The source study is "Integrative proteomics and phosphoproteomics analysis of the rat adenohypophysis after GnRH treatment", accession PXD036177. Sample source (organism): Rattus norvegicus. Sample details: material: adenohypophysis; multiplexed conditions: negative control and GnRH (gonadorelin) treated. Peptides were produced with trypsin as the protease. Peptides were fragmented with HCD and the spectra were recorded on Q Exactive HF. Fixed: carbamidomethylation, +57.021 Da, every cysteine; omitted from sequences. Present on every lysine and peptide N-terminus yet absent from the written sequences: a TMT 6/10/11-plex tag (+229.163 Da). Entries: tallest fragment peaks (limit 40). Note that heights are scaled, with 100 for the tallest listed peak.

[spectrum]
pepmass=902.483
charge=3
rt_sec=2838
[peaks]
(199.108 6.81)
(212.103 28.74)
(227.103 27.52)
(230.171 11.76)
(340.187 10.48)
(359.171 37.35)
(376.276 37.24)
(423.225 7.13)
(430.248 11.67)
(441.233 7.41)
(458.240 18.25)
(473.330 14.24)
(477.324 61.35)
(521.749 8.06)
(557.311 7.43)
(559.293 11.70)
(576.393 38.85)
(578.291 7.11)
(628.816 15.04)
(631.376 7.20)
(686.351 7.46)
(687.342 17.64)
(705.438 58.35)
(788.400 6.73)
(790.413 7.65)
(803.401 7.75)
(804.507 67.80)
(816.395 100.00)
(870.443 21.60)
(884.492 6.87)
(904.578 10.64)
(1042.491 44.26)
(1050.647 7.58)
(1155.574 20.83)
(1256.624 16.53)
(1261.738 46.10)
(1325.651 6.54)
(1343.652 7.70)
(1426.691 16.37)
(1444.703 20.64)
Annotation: y1 = 376.276 | y2 = 477.324 | y3 = 576.393 | y4 = 705.438 | y5 = 804.507 | y7 = 1050.647 | y9 = 1261.738 | y9^2+ = 631.376 | b2 = 430.248 | b3 = 559.293 | b5 = 816.395 | b7 = 1042.491 | b8 = 1155.574 | b9 = 1256.624 | b10 = 1343.652 | b11 = 1444.703 | b10-18 = 1325.651 | b11-18 = 1426.691 | a5 = 788.400 | int TP = 199.108 | int PN = 212.103 | int EP = 227.103 | int PEL = 340.187 | int PNF = 359.171 | int PELT = 441.233 | int PNFV = 458.240 | int PNFVV = 557.311 | int PNFVVE = 686.351 | cleaved tag = 230.171
Candidates:
  AEEQEPELTSTPNFVVEVTK, 99%
Molecular formula: C114[13C]8H195N25[15N]2O41
Share of listed intensity explained: 86%
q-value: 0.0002
Taxon: Rattus norvegicus
Neutral mass: 2704.427 Da